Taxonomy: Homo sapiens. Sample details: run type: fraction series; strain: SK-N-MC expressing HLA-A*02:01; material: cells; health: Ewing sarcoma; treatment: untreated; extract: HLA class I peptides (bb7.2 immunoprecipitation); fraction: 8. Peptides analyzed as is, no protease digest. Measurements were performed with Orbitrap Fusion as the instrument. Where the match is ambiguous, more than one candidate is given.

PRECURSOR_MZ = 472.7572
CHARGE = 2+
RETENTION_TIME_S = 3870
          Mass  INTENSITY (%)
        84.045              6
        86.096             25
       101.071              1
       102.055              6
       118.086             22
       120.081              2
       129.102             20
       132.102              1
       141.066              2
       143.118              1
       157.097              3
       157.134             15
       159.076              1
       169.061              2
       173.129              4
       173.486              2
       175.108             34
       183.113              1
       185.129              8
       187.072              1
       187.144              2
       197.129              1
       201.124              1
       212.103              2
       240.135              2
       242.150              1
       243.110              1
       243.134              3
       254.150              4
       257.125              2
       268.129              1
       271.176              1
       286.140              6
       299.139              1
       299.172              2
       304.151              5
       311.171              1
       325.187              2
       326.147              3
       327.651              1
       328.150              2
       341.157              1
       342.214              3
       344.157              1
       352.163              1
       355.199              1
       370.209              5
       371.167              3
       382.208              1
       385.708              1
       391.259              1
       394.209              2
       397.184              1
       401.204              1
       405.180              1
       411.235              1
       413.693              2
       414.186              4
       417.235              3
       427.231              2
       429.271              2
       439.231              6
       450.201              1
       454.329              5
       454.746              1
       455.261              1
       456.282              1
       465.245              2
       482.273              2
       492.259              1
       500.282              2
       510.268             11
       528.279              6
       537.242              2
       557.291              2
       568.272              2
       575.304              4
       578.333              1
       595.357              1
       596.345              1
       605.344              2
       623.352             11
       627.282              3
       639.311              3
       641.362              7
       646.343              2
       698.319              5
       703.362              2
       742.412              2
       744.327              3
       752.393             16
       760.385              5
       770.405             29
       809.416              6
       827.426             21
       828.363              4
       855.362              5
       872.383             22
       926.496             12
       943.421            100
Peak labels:
* 118.086 = y(1) +V
* 175.108 = y(2) +G
* 304.151 = y(3) +E
* 417.235 = y(4) +L
* 575.304 = y(6) +GT
* 646.343 = y(7) +A
* 703.362 = y(8) +G
* 760.385 = y(9) +G
* 185.129 = b(2) +AL
* 242.150 = b(3) +G
* 299.172 = b(4) +G
* 370.209 = b(5) +A
* 427.231 = b(6) +G
* 528.279 = b(7) +T
* 641.362 = b(8) +L
* 770.405 = b(9) +E
* 827.426 = b(10) +G
* 157.097 = y(2)-H2O
* 286.140 = y(3)-H2O
* 557.291 = y(6)-H2O
* 510.268 = b(7)-H2O
* 623.352 = b(8)-H2O
* 752.393 = b(9)-H2O
* 809.416 = b(10)-H2O
* 157.134 = a(2)
* 271.176 = a(4)
* 342.214 = a(5)
* 500.282 = a(7)
* 742.412 = a(9)
* 141.066 = internal GT-H2O
* 159.076 = internal GT
* 169.061 = internal EG-H2O
* 187.072 = internal EG
* 243.110 = internal GGAG
* 243.134 = internal LE
* 401.204 = internal GTLE
* 84.045 = immonium E-H2O
* 86.096 = immonium L/I
* 102.055 = immonium E
ID: ALGGAGTLEGV
Confidence: 0.99
Modified residues: none | Monoisotopic mass: 943.4975 Da | Share of listed intensity explained: 51% | Neutral mass: 943.500 Da | Residues whose order the peaks leave open: A1-L2